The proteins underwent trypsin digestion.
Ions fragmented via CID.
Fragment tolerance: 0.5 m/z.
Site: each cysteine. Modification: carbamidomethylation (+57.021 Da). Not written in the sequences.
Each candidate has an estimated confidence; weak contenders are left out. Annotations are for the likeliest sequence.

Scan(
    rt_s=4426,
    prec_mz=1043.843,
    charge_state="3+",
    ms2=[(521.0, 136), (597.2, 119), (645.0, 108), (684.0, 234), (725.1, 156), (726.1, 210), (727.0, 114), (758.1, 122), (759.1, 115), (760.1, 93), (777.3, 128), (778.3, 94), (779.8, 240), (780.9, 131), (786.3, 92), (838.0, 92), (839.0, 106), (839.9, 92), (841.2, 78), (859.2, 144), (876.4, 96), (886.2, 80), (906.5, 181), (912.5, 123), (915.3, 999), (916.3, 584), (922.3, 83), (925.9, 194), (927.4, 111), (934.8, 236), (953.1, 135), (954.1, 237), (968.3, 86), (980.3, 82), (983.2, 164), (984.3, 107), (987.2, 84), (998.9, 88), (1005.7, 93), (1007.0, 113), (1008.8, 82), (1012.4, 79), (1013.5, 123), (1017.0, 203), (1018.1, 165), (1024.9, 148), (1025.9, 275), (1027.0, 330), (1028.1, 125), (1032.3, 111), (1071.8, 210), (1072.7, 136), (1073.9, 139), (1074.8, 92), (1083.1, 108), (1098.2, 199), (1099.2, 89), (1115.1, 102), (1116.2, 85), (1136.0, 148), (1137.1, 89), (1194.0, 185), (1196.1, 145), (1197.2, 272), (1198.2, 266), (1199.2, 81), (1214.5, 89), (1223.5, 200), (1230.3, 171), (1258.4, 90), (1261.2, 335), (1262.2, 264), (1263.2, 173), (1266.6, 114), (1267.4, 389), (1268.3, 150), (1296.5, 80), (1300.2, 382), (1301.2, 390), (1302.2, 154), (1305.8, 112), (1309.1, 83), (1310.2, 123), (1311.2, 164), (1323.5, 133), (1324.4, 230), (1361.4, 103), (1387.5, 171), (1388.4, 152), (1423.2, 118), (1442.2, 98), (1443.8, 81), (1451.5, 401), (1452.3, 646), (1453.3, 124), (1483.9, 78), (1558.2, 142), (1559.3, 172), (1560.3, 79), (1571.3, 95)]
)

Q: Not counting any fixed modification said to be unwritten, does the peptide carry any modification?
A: Nope.

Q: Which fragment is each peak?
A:
915.3 → y16++
1451.5 → y26++
1301.2 → b12 isotope
1267.4 → y22++
1300.2 → b12
1261.2 → y10
1262.2 → y10 isotope
934.8 → b18++
684.0 → y6
1071.8 → y19++
1223.5 → b22++
1098.2 → y9
1387.5 → y24++
983.2 → y8
1136.0 → y20++
859.2 → b8
1073.9 → b20++
521.0 → y5
1323.5 → y23++
597.2 → b6
1423.2 → y25++
984.3 → y8 isotope
786.3 → b15++
1099.2 → y9 isotope
987.2 → b9
841.2 → b8-H2O

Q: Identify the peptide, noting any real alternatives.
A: {"NIGAQIFDKPSEPSSPTVYDWLYSGETK": "99%"}

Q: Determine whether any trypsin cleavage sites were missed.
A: No, none.

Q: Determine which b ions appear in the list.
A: b6, b8, b9, b12, b15, b18, b20 and b22.

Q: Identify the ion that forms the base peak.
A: The signal at m/z 915.3 is annotated y16++: the last 16 residues (PSSPTVYDWLYSGETK), charge 2+.

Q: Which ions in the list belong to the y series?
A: y5, y6, y8, y9, y10, y16, y19, y20, y22, y23, y24, y25 and y26.